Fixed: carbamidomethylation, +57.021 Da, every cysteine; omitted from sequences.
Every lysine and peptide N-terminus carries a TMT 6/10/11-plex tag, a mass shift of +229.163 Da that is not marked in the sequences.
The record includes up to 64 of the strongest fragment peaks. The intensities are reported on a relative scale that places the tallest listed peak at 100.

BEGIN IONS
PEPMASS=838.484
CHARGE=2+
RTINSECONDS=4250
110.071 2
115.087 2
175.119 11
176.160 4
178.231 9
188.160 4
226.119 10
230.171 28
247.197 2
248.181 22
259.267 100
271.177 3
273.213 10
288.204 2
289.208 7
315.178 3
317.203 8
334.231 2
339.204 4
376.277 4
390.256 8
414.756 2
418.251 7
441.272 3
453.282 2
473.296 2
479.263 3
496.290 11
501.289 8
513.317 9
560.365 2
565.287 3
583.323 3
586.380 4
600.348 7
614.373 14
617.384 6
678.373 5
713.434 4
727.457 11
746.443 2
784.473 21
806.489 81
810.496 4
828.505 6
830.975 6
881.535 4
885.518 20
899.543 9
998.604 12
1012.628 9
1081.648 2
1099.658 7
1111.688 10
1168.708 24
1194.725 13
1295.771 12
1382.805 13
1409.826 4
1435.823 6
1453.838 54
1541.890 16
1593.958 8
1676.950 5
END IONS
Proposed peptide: STM[Oxidation]LITALSPQIR (confidence 99%)
Modified residues: oxidation on M3
Molecular formula: C70[13C]4H131N18[15N]O22S
Theoretical neutral mass: 1674.9541 Da
Backbone bonds with an ion: 11 of 12
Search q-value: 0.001
Protein: Uncharacterized protein YhcM (yhcM, P54597)
Location: 18-30
Taxon: Bacillus subtilis
Peptide ends: one end was not made by the enzyme
Marked peaks:
| m/z | ion |
|---|---|
| 175.119 | y1 +R |
| 288.204 | y2 +I |
| 513.317 | y4 +PQ |
| 600.348 | y5 +S |
| 713.434 | y6 +L |
| 784.473 | y7 +A |
| 885.518 | y8 +T |
| 998.604 | y9 +I |
| 1111.688 | y10 +L |
| 317.203 | b1 +S |
| 418.251 | b2 +T |
| 565.287 | b3 +M[Oxidation] |
| 678.373 | b4 +L |
| 271.177 | y2-NH3 |
| 496.290 | y4-NH3 |
| 583.323 | y5-NH3 |
| 1194.725 | y11-CH4SO |
| 1295.771 | y12-CH4SO |
| 501.289 | b3-CH4SO |
| 614.373 | b4-CH4SO |
| 727.457 | b5-CH4SO |
| 828.505 | b6-CH4SO |
| 899.543 | b7-CH4SO |
| 1012.628 | b8-CH4SO |
| 1099.658 | b9-CH4SO |
| 289.208 | a1 |
| 390.256 | a2 |
| 806.489 | precursor-CH4SO(2+) |
| 339.204 | PQI internal |
| 230.171 | cleaved tag |

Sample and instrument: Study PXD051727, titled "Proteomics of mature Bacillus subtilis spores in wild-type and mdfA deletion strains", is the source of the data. Species: Bacillus subtilis PY79. Protease: trypsin. Note that the instrument was Orbitrap Fusion.